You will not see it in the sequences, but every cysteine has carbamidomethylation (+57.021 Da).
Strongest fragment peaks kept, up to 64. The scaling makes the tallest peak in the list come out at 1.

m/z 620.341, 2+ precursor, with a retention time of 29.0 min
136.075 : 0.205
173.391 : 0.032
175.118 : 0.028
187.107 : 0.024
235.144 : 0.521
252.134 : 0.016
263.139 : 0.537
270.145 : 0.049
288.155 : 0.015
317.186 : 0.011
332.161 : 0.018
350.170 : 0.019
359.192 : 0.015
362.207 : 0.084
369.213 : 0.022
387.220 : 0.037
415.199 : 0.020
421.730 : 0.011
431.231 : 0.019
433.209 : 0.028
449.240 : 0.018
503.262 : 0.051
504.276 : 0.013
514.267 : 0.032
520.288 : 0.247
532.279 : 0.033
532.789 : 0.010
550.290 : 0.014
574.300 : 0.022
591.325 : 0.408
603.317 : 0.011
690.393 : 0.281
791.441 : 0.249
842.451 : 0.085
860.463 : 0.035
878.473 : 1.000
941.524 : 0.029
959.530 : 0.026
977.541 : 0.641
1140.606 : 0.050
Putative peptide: VYVSTVAPTFR (very high)
Modified residues: none; Formula: C58H90N14O16; Calculated mass: 1238.6659 Da; Intensity explained: 94%; Cleavages seen: 8 of 10; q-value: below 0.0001; Organism: Ferrimicrobium acidiphilum; Neutral mass: 1238.667 Da; Order not shown by the fragments: P8-F10
Fragment ions:
immonium Y: 136.075
y1: 175.118
internal VS: 187.107
a2: 235.144
internal APT-H2O: 252.134
b2: 263.139
internal APT: 270.145
internal VST: 288.155
internal YVS-H2O: 332.161
internal YVS: 350.170
internal STVA: 359.192
b3: 362.207
internal TVAP: 369.213
y7-H2O²⁺: 387.220
b4-H2O: 431.231
b4: 449.240
y4-NH3: 503.262
y4: 520.288
b5-H2O: 532.279
b5: 550.290
y5-NH3: 574.300
y5: 591.325
y6: 690.393
y7: 791.441
y8-H2O: 860.463
y8: 878.473
y9-H2O: 959.530
y9: 977.541
y10: 1140.606

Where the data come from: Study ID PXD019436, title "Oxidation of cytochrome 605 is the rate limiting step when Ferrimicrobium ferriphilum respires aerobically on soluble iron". The sample under study is from Ferrimicrobium acidiphilum DSM 19497. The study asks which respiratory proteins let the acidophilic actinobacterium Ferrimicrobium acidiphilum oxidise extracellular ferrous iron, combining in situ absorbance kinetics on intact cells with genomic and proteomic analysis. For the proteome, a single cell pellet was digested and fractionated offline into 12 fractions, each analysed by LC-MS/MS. Proteins were subjected to digestion with trypsin. Which instrument and fragmentation? Orbitrap Fusion and HCD.